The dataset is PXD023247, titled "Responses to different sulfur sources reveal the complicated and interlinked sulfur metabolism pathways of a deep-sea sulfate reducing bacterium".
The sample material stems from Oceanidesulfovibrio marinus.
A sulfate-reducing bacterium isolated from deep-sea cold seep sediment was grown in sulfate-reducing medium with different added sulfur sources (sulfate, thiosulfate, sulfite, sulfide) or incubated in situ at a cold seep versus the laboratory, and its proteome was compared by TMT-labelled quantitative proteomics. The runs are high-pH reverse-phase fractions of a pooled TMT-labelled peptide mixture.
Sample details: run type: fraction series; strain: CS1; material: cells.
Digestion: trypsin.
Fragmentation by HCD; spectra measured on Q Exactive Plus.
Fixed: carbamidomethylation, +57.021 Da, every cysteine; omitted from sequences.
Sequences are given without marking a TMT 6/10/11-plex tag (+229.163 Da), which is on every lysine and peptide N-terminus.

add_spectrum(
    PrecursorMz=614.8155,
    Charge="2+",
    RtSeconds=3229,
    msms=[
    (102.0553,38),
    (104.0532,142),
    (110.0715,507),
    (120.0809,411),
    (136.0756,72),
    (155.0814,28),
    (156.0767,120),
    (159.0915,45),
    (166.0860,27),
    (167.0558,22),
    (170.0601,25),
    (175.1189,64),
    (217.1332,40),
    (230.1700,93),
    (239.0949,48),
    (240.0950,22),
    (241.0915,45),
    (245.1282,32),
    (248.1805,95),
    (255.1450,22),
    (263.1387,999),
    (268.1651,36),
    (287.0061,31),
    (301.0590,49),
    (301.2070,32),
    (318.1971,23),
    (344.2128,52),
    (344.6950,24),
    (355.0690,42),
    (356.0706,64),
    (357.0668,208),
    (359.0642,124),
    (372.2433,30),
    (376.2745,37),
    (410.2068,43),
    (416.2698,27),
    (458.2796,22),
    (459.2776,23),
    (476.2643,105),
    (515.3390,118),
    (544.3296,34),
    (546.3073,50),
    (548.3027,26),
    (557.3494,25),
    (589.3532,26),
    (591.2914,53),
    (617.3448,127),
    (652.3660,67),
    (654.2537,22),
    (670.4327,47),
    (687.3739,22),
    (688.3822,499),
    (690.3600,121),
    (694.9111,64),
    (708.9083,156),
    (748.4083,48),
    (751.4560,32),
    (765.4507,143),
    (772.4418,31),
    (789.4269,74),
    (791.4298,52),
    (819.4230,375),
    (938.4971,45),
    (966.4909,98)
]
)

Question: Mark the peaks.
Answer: 166.09 is y1+ +F, 263.14 is y2+ +P, 410.21 is y3+ +F, 301.21 is b1+ +A, 372.24 is b2+ +A, 459.28 is b3+ +S, 546.31 is b4+ +S, 617.34 is b5+ +A, 688.38 is b6+ +A, 819.42 is b7+ +M, 966.49 is b8+ +F, 245.13 is y2-H2O+, 589.35 is a5+, 791.43 is a7+, 938.50 is a8+, 104.05 is immonium M, 120.08 is immonium F, 230.17 is cleaved tag

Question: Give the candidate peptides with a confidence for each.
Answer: AASSAAMFPF
Confidence: 99%